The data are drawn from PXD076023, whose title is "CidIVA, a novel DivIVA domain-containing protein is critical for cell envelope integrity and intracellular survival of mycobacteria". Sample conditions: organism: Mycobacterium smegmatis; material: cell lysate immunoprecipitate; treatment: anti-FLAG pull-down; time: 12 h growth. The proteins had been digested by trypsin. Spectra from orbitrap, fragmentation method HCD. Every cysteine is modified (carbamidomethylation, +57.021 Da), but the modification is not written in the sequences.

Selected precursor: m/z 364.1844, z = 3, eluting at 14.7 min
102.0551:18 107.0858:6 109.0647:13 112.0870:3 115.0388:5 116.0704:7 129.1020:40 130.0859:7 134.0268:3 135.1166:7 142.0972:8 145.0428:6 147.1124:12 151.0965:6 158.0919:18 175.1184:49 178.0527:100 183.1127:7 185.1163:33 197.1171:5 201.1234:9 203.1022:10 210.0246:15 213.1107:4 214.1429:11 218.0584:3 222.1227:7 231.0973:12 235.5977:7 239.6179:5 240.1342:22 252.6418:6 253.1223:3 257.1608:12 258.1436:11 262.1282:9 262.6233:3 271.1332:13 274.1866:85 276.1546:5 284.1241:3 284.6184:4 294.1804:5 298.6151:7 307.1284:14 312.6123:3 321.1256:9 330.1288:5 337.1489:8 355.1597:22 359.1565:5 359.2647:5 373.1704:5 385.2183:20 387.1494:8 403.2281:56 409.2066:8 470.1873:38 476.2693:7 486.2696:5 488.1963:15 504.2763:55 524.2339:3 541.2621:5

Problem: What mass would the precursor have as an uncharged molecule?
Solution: 1089.531 Da, the result of (m/z minus 1.00728) times 3.

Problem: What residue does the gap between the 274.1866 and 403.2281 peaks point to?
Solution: They sit 129.0415 apart, and that matches glutamate (E) (residue mass 129.0426).

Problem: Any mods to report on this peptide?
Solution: No modifications to list.

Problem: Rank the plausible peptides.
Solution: EKDDVTEVR, 99%

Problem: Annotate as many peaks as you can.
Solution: {"102.0551": "a1", "112.0870": "immonium R-NH3", "158.0919": "y1-NH3", "175.1184": "y1", "183.1127": "int(VT-H2O)", "201.1234": "int(VT)", "203.1022": "int(TE-CO)", "231.0973": "int(TE)", "235.5977": "b4-H2O²⁺", "240.1342": "b2-H2O", "252.6418": "y4²⁺", "257.1608": "y2-NH3", "258.1436": "b2", "274.1866": "y2", "330.1288": "int(DDV)", "355.1597": "b3-H2O", "359.1565": "int(KDD)", "373.1704": "b3", "385.2183": "y3-H2O", "403.2281": "y3", "470.1873": "b4-H2O", "486.2696": "y4-H2O", "488.1963": "b4", "504.2763": "y4"}

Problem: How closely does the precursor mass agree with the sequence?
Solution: Calculation gives m/z 364.1840, hence an error of +1.1 ppm.